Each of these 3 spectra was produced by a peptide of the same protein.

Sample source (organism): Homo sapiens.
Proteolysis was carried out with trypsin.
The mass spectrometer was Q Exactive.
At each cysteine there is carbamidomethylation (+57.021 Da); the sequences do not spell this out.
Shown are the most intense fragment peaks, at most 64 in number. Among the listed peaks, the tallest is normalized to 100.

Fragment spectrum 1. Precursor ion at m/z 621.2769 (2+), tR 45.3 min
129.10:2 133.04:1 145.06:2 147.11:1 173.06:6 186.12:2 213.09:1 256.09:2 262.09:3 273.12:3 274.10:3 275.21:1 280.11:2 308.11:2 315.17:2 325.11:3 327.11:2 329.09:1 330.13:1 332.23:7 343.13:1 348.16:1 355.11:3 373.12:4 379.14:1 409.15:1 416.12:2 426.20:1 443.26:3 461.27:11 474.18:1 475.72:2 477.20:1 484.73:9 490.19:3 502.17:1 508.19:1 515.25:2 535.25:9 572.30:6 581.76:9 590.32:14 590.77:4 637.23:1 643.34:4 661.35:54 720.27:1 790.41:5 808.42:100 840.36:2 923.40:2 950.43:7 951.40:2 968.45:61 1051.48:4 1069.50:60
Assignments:
147.11 y1 +K
275.21 y2 +K
332.23 y3 +G
461.27 y4 +E
590.32 y5 +E
661.35 y6 +A
808.42 y7 +F
968.45 y8 +C
484.73 y8^2+
1069.50 y9 +T
535.25 y9^2+
173.06 b1 +[+43.0058]-E
274.10 b2 +T
129.10 y1-H2O
443.26 y4-H2O
572.30 y5-H2O
643.34 y6-H2O
790.41 y7-H2O
950.43 y8-H2O
475.72 y8-H2O^2+
1051.48 y9-H2O
256.09 b2-H2O
416.12 b3-H2O
145.06 a1
186.12 internal-GK
262.09 internal-TC
280.11 internal-CF-CO
308.11 internal-CF
315.17 internal-EGK
330.13 internal-AEE
348.16 internal-FAE
379.14 internal-CFA
409.15 internal-TCF
477.20 internal-FAEE
508.19 internal-CFAE
133.04 immonium C(cam)
Hits:
1. [+43.0058]-ETCFAEEGKK (high, 90%)

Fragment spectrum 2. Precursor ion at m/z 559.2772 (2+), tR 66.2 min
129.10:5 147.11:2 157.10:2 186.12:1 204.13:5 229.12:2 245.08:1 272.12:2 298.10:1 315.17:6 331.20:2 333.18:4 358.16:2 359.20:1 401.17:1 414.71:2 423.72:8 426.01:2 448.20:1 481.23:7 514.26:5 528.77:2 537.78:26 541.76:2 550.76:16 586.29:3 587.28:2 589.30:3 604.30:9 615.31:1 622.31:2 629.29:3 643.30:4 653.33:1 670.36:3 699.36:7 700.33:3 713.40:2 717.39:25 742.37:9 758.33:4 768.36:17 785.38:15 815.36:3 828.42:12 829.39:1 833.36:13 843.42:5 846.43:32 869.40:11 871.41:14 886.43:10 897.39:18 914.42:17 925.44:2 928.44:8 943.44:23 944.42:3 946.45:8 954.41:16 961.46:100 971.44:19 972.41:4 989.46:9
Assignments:
147.11 y1 +K
204.13 y2 +G
333.18 y3 +E
448.20 y4 +D
604.30 y5 +R
717.39 y6 +L
359.20 y6^2+
846.43 y7 +E
423.72 y7^2+
961.46 y8 +D
481.23 y8^2+
157.10 b1 +[+43.0058]-L
272.12 b2 +D
401.17 b3 +E
785.38 b6 +LRD
914.42 b7 +E
971.44 b8 +G
186.12 y2-H2O
315.17 y3-H2O
586.29 y5-H2O
587.28 y5-NH3
828.42 y7-H2O
414.71 y7-H2O^2+
943.44 y8-H2O
653.33 b5-NH3
768.36 b6-NH3
897.39 b7-NH3
954.41 b8-NH3
129.10 a1
886.43 a7
550.76 p-NH3^2+
245.08 internal-DE
358.16 internal-DEL
514.26 internal-DELR
Hits:
1. [+43.0058]-LDELRDEGK (high, 90%)

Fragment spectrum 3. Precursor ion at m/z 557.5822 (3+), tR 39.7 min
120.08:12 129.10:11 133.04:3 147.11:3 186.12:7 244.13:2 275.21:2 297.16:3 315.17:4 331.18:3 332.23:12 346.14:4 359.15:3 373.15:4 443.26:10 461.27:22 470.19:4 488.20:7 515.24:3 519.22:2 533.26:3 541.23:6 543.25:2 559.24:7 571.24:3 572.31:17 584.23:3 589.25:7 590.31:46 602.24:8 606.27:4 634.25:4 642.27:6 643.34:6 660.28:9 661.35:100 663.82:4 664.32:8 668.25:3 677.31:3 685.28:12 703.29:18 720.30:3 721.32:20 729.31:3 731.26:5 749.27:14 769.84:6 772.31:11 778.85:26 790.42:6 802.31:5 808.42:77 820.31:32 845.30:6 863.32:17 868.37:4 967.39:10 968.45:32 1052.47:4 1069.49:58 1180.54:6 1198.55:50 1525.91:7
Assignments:
147.11 y1 +K
275.21 y2 +K
332.23 y3 +G
461.27 y4 +E
590.31 y5 +E
661.35 y6 +A
331.18 y6^2+
808.42 y7 +F
968.45 y8 +C
1069.49 y9 +T
1198.55 y10 +E
663.82 y11^2+ +K
778.85 y13^2+ +DD
602.24 b5
703.29 b6 +T
863.32 b7 +C
129.10 y1-H2O
443.26 y4-H2O
572.31 y5-H2O
643.34 y6-H2O
790.42 y7-H2O
1052.47 y9-NH3
1180.54 y10-H2O
769.84 y13-H2O^2+
584.23 b5-H2O
685.28 b6-H2O
186.12 internal-GK
244.13 internal-DK
297.16 internal-EGK-H2O
315.17 internal-EGK
359.15 internal-DDK
488.20 internal-DDKE
519.22 internal-KETC
120.08 immonium F
133.04 immonium C(cam)
Hits:
1. [+43.0058]-ADDKETCFAEEGKK (high, 90%)

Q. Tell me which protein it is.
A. Albumin (ALB, P02768).

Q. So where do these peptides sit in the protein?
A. LDELRDEGK (206-214), ADDKETCFAEEGKK (585-598), ETCFAEEGKK (589-598).

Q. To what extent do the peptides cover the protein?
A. The protein has 609 residues and they cover 23 of them (4%).